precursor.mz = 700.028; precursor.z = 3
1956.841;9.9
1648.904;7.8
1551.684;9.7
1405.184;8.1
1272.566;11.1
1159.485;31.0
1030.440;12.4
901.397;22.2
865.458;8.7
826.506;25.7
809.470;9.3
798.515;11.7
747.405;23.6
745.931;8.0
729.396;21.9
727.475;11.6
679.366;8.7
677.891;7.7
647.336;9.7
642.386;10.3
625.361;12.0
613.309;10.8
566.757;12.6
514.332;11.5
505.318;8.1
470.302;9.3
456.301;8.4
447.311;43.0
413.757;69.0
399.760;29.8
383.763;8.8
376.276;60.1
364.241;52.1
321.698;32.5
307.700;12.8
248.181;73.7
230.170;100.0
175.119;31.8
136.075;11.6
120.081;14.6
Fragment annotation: 175.119 y1 | 613.309 y4 | 901.397 y6 | 1030.440 y7 | 1159.485 y8 | 1272.566 y9 | 514.332 b3 | 642.386 b4 | 321.698 b4 2+ | 826.506 b6 | 413.757 b6 2+ | 470.302 b7 2+ | 679.366 b10 2+ | 625.361 b4-NH3 | 798.515 a6 | 120.081 F immonium | 136.075 Y immonium | 230.170 cleaved tag
Peptide call: [TMT6plex]-RGAQLAIEEC[Carbamidomethyl]QYQFR [secure]
Modifications: a TMT 6/10/11-plex tag on the N-terminus and carbamidomethylation on C10 | Elemental formula: C88[13C]4H145N26[15N]O27S | Theoretical neutral mass: 2097.0628 Da | Intensity explained: 49% | Source protein: Protein Wnt-4 (WNT4, P56705) | Protein positions: 69-83 | Residues whose order the peaks leave open: R1-A3, L5-A6, Y12-F14

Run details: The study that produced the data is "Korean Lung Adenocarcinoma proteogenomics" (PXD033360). This one is from Homo sapiens. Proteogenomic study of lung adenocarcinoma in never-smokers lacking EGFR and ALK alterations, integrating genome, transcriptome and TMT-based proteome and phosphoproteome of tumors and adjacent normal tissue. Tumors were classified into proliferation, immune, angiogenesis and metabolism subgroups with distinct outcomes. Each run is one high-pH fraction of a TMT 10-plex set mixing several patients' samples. Sample details: material: lung tissue; clinical group: never-smoker lung adenocarcinoma without EGFR or ALK alteration; extract: tryptic peptides, high-pH reversed-phase fraction, global proteome; fraction: 7. Digested with trypsin. Fragment spectra were generated by HCD and measured on Q Exactive.